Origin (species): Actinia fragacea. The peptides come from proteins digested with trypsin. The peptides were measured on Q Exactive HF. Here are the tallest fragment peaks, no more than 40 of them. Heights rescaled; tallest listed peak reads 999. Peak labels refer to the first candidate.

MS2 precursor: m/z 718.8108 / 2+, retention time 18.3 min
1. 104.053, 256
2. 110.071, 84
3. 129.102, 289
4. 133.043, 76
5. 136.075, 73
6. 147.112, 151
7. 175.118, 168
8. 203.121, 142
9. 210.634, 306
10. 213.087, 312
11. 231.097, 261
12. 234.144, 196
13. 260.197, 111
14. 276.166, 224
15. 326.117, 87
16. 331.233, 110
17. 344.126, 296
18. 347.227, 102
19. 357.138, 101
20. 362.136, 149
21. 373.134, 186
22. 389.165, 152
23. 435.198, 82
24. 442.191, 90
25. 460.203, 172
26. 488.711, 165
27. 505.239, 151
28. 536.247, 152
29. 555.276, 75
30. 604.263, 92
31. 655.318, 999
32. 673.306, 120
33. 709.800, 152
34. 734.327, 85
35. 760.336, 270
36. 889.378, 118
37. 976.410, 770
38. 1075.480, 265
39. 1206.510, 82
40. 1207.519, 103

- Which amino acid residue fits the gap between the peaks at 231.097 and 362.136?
  The peaks are 131.039 apart, matching methionine (M) with residue mass 131.040.

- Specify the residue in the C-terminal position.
  Arginine, symbol R.

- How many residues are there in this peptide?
  It has 12 residues.

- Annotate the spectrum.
  - 104.05: imm. M
- 110.07: imm. H
- 175.12: y1
- 213.09: b2-H2O
- 231.10: b2
- 276.17: y2
- 344.13: b3-H2O
- 362.14: b3
- 488.71: y8++
- 536.25: y4
- 673.31: y5
- 709.80: precursor-H2O++
- 760.34: y6
- 889.38: y7
- 976.41: y8
- 1075.48: y9
- 1206.51: y10
- 1207.52: y10 M+1

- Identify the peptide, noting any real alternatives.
  #1 ETMVSESHMETR | 0.99

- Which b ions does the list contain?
  b2 and b3.